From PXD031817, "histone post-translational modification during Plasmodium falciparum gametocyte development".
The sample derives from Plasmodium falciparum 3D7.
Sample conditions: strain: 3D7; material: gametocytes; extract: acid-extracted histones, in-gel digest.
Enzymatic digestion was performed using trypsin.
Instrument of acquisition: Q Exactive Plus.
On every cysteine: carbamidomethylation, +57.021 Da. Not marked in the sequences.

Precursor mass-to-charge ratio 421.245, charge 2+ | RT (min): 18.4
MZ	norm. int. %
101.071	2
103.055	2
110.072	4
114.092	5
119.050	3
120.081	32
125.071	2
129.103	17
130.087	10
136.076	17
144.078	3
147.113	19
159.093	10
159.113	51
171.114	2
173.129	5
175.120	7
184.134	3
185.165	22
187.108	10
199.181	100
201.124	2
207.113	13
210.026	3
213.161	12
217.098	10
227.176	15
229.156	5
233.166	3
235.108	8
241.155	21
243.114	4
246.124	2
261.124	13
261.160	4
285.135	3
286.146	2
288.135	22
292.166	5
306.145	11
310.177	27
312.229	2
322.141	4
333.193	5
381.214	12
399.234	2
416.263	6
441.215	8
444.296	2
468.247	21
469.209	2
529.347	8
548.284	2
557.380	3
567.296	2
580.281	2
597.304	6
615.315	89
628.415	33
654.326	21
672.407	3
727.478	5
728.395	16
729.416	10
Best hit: LIFSAYK
Probability: 99%
Modifications: none
Monoisotopic mass: 840.4745 Da
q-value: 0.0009
Residues the ladder does not order: none
Annotation:
147.113 y1
310.177 y2
381.214 y3
468.247 y4
615.315 y5
728.395 y6
227.176 b2
129.103 y1-H2O
130.087 y1-NH3
292.166 y2-H2O
597.304 y5-H2O
199.181 a2
207.113 int FS-CO
217.098 int FS-H2O
233.166 int IF-CO
235.108 int FS
261.160 int IF
288.135 int FSA-H2O
306.145 int FSA
322.141 int SAY
469.209 int FSAY
120.081 immonium F
136.076 immonium Y